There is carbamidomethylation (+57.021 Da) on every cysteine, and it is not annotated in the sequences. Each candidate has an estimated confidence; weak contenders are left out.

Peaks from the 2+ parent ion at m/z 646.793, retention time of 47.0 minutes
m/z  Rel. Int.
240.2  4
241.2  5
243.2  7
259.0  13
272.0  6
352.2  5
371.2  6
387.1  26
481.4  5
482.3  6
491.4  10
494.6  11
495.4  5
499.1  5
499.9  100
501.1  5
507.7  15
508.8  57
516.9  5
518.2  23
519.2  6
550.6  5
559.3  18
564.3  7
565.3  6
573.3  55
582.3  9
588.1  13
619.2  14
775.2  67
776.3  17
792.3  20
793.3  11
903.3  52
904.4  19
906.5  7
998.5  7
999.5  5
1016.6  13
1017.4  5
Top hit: RDDMEQKLEE
Certainty: 0.99
Modified residues: none | Intensity explained: 54% | Cleavages seen: 5 of 9 | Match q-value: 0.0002 | Protein match: Tropomyosin (cdc8, Q02088) | Residues: 130-139 | Protein's organism: Schizosaccharomyces pombe | Neutral mass: 1291.571 Da | Order taken from the database: R1-D2, M4-K7
Peak annotations: 259.0: y2-H2O; 272.0: b2; 387.1: b3; 508.8: b8 2+; 518.2: b4 or y4; 573.3: b9 2+; 619.2: a5; 775.2: y6 or b6; 903.3: b7; 904.4: b7 13C; 906.5: y7; 998.5: b8-H2O; 1016.6: b8; 1017.4: b8 13C

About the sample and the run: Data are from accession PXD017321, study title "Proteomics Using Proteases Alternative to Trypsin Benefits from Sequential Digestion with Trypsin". Sample: Schizosaccharomyces pombe OY26. The study compares proteases alternative to trypsin (elastase, AspN, GluC, chymotrypsin, proteinase K), alone or in sequential digestion with trypsin, for protein identification and sequence coverage in fission yeast whole cell lysates. The runs deposited here are replicate digests of one lysate with AspN or GluC. Conditions of this sample: strain: oy26; material: whole cell lysate; extract: in-gel digest with GluC. Peptides were generated by digestion with Glu-C. Spectra were recorded on LTQ Orbitrap Elite using CID fragmentation. Low-resolution MS/MS; allow 0.5 m/z on fragment masses.